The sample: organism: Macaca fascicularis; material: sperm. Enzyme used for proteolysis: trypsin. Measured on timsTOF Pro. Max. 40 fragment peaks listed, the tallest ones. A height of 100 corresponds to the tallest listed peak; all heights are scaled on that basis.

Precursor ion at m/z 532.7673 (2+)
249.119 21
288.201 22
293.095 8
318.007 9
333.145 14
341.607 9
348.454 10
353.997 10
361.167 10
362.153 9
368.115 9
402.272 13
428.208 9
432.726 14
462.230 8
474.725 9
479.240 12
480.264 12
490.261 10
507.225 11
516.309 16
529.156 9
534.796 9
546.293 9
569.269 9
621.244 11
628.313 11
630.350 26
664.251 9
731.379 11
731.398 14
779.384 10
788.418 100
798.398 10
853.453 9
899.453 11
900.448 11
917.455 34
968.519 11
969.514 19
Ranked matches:
- FEGTNDILR, firm
Mods: none
Chemical formula: C46H73N13O16
Monoisotopic mass: 1063.5298 Da
Error: -9.2 ppm
Explained intensity: 46%
Bonds covered: 7 of 8
Termini: one end was not made by the enzyme
Peak annotations:
y7 788.418
y8 917.455
y5 630.350
y2 288.201
a2 249.119
y4 516.309
y6 731.398
y8-H2O 899.453
y8-H2O 13C 900.448
b6 664.251